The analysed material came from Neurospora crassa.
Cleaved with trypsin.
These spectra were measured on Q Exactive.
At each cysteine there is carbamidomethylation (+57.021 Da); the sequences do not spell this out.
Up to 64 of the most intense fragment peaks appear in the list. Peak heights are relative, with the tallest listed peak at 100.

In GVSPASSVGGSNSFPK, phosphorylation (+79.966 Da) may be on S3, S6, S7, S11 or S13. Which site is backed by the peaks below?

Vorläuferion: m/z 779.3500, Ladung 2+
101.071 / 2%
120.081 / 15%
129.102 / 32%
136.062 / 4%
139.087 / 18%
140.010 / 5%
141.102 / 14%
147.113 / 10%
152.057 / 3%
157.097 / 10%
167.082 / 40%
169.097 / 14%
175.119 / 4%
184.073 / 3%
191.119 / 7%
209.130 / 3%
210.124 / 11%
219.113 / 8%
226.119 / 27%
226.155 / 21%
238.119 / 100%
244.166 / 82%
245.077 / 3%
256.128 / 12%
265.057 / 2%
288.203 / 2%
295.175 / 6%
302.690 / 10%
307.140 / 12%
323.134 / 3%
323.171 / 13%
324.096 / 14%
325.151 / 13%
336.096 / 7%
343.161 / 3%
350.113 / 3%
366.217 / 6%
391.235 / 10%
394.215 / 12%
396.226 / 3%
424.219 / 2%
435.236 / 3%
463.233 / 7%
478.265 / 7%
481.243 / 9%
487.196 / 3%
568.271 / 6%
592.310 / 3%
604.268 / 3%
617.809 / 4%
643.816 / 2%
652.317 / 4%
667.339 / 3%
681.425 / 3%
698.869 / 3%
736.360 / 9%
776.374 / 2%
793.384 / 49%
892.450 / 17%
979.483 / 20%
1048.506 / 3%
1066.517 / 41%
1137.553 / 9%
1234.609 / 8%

The residue carrying it is S3: GVS[+79.9663]PASSVGGSNSFPK. Modification at S3 explains b3 at 324.096, y11 at 1066.517 and y12 at 1137.553; modification at S6 does not. Modification at S3 explains b3 at 324.096, y10 at 979.483 and y11 at 1066.517; modification at S7 does not. Looking at y8 at 793.384, y10 at 979.483 and y11 at 1066.517, the match is with S3, not with S11.

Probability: 99%
Annotated peaks: 120.081 (Imm-F) | 129.102 (a2) | 139.087 (b2-H2O) | 141.102 (PA-CO internal) | 147.113 (y1) | 157.097 (b2) | 169.097 (PA internal) | 226.119 (b3-H3PO4) | 226.155 (y2-H2O) | 238.119 (PAS-H2O internal) | 244.166 (y2) | 256.128 (PAS internal) | 265.057 (S[+79.9663]P internal) | 323.171 (b4-H3PO4) | 324.096 (b3) | 336.096 (S[+79.9663]PA internal) | 343.161 (PASS internal) | 391.235 (y3) | 478.265 (y4) | 481.243 (b6-H3PO4) | 568.271 (b7-H3PO4) | 592.310 (y5) | 617.809 (y13++) | 652.317 (y14-H3PO4++) | 667.339 (b8-H3PO4) | 736.360 (y7) | 793.384 (y8) | 892.450 (y9) | 979.483 (y10) | 1048.506 (y11-H2O) | 1066.517 (y11) | 1137.553 (y12) | 1234.609 (y13)